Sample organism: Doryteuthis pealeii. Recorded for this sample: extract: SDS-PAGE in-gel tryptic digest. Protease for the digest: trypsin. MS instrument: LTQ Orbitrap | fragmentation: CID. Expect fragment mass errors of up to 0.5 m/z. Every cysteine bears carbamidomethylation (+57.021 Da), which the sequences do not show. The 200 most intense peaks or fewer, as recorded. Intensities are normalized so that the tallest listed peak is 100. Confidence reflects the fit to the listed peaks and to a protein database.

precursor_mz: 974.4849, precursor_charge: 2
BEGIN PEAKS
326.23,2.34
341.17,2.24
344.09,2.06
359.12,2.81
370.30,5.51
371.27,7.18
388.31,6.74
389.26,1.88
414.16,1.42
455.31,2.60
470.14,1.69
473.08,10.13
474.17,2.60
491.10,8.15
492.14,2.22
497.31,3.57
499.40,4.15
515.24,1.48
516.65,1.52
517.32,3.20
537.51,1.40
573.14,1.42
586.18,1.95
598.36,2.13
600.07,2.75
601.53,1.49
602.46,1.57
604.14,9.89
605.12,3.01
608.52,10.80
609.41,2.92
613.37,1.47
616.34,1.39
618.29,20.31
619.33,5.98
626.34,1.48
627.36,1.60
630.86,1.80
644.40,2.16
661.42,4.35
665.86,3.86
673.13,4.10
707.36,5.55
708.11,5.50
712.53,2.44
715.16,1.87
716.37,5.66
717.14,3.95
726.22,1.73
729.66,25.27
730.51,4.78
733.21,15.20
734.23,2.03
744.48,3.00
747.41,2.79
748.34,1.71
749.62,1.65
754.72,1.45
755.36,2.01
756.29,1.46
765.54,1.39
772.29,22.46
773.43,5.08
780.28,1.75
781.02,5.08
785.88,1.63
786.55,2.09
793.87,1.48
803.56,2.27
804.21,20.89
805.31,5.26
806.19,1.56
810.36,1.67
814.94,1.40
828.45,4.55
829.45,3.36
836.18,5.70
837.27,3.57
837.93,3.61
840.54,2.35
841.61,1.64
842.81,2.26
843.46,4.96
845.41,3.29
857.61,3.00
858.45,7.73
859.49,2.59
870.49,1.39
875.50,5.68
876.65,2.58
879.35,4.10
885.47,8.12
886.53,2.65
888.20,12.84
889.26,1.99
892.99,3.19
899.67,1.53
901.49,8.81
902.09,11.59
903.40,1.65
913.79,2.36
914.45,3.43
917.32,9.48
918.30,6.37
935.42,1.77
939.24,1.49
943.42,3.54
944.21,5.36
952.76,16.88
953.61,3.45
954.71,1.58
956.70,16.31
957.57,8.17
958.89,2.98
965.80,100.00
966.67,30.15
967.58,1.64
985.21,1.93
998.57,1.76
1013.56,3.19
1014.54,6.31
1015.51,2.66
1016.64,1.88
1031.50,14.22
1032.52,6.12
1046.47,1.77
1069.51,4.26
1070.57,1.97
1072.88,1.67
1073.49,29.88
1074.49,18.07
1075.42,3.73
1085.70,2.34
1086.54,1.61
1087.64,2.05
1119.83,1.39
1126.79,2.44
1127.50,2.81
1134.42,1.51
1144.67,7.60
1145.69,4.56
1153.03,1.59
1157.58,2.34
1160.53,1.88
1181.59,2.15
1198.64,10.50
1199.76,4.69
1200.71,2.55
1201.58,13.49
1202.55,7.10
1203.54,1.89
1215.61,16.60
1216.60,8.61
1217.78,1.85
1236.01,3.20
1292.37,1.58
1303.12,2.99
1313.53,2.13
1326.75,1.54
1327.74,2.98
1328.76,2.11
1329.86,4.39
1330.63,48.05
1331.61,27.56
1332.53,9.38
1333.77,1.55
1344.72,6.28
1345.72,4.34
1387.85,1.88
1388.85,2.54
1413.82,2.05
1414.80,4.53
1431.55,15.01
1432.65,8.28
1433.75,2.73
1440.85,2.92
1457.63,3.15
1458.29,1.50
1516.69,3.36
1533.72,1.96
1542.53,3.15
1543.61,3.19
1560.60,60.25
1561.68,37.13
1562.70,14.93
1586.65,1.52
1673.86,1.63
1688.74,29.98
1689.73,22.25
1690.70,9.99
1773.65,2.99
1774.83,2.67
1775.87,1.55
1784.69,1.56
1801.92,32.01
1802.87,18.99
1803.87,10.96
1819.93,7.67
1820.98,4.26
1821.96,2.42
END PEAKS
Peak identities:
344.09  b3-18
371.27  y3-17
388.31  y3
389.26  y3 isotope
473.08  b4-18
474.17  b4-18 isotope
491.10  b4
492.14  b4 isotope
517.32  y4
604.14  b5
605.12  b5 isotope
608.52  y10^2
618.29  y5
619.33  y5 isotope
729.66  y12^2
733.21  b6
734.23  b6 isotope
747.41  y6
748.34  y6 isotope
804.21  b7
805.31  b7 isotope
858.45  y7-17
859.49  y7-17 isotope
875.50  y7
876.65  y7 isotope
888.20  y15^2
901.49  b15^2
917.32  b8
918.30  b8 isotope
965.80  p-18^2
1013.56  y8-18
1014.54  y8-17
1015.51  y8-17 isotope
1031.50  y8
1032.52  y8 isotope
1073.49  b9
1074.49  b9 isotope
1144.67  y9
1145.69  y9 isotope
1198.64  y10-17
1199.76  y10-17 isotope
1201.58  b10
1202.55  b10 isotope
1215.61  y10
1216.60  y10 isotope
1313.53  b11-17
1330.63  b11
1331.61  b11 isotope
1344.72  y11
1345.72  y11 isotope
1431.55  b12
1432.65  b12 isotope
1560.60  b13
1561.68  b13 isotope
1688.74  b14
1689.73  b14 isotope
1801.92  b15
1802.87  b15 isotope
Peptide call: [Acetyl]-MTSELEALRQETEQLK - 99%
Modifications: acetylation on the N-terminus; Formula: C81H138N22O31S; Mass error: -3.4 ppm; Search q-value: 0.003; From protein: Guanine nucleotide-binding protein subunit beta (Q6TQF6); Residues: 1-16; Measured neutral mass: 1946.955 Da